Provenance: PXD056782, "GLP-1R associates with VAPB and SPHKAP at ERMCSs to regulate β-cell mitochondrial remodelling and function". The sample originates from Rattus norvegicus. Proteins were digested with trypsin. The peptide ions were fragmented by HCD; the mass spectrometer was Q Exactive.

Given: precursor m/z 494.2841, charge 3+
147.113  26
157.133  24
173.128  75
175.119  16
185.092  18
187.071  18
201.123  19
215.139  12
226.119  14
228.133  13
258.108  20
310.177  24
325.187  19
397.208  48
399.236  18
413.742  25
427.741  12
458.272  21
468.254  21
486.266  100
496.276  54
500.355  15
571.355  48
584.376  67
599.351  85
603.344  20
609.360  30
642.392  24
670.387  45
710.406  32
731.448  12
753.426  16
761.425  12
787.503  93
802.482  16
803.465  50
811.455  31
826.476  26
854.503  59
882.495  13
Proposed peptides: {"RLESIATTLVSYK": "99%"}
Calculated mass: 1479.8297 Da
Explained intensity: 58%
Bonds covered: 10 of 12
Taxon: Rattus norvegicus
Order not fixed by the main ion series: R1-E3
Assigned peaks: 147.11 [y_1]; 173.13 [internal SI-CO]; 201.12 [internal SI]; 215.14 [internal TL]; 310.18 [y_2]; 397.21 [y_3]; 399.24 [b_3]; 427.74 [b_8-H2O^2+]; 458.27 [a_4]; 468.25 [b_4-H2O]; 486.27 [b_4]; 496.28 [y_4]; 571.36 [a_5]; 599.35 [b_5]; 609.36 [y_5]; 642.39 [a_6]; 670.39 [b_6]; 710.41 [y_6]; 753.43 [b_7-H2O]; 811.46 [y_7]; 882.50 [y_8]